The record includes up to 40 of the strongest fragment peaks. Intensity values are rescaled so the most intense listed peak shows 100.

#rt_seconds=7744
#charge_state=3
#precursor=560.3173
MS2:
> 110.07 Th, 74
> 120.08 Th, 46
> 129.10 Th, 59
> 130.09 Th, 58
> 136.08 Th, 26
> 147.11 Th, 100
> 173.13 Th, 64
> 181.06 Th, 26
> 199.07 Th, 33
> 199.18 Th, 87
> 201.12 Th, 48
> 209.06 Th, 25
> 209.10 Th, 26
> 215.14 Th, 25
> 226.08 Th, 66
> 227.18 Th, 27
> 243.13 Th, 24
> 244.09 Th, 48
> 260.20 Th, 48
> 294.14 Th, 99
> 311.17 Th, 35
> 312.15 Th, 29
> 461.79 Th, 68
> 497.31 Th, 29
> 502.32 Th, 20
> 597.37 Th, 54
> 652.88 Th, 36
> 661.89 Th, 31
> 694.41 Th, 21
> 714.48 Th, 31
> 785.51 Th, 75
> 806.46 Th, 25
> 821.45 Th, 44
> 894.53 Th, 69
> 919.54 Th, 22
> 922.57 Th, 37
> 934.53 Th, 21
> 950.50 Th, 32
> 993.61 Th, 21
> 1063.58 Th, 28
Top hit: ENIESLAHALVEIIK
How sure: confident
Formula: C75H127N19O24; Mass error: -0.0 ppm; Matched intensity: 67%; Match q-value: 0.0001; Source protein: DNA repair protein RAD50 (Rad50, P70388); Location: 1240-1254; Residues whose order the peaks leave open: E1-N2, S5-L6, L10-V11, E12-I13
Fragment ions:
147.11 → y1
199.18 → internal-II-CO
785.51 → y7
110.07 → imm. H
461.79 → y8(2+)
226.08 → b2-H2O
173.13 → internal-SL-CO
129.10 → y1-H2O
130.09 → y1-NH3
597.37 → y11(2+)
260.20 → y2
201.12 → internal-SL
244.09 → b2
922.57 → y8
652.88 → y12-H2O(2+)
714.48 → y6
661.89 → y12(2+)
497.31 → y9(2+)
227.18 → internal-II
209.10 → internal-AH
215.14 → internal-IE-CO
243.13 → internal-IE
993.61 → y9
502.32 → y4

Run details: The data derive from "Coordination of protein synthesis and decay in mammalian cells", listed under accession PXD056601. The sample was prepared from Mus musculus. Cleaved with trypsin. Precursors were fragmented using HCD; instrument: Orbitrap Exploris 480.